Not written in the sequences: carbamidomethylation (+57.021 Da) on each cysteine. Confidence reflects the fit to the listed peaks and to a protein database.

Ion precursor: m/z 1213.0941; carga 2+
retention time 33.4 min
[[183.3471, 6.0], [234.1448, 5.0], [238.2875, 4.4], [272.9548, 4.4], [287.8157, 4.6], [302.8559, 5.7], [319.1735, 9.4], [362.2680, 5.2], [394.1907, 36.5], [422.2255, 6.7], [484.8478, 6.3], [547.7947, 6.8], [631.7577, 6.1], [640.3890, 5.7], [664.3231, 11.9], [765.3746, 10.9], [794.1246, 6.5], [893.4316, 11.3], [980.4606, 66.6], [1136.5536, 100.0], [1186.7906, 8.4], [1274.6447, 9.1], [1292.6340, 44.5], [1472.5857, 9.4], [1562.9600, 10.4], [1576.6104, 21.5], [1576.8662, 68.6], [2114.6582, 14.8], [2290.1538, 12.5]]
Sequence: LSSSSTTLNNQGVGVSGATNQTSSK
Certainty: strong, 90%
Chemical formula: C96H165N31O42
Calculated mass: 2424.1728 Da
Explained intensity: 51%
Bonds covered: 8 of 24
Protein: Putative WD-repeat protein (A0A5K4EU92)
Taxon: Schistosoma mansoni
Annotated peaks: y12 (1136.5536) | y10 (980.4606) | y14 (1292.6340) | b7 (664.3231) | y9 (893.4316) | y7 (765.3746) | y14-H2O (1274.6447) | y4 (422.2255) | y2 (234.1448)

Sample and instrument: Species sampled: Schistosoma mansoni. Enzymatic digestion was performed using trypsin.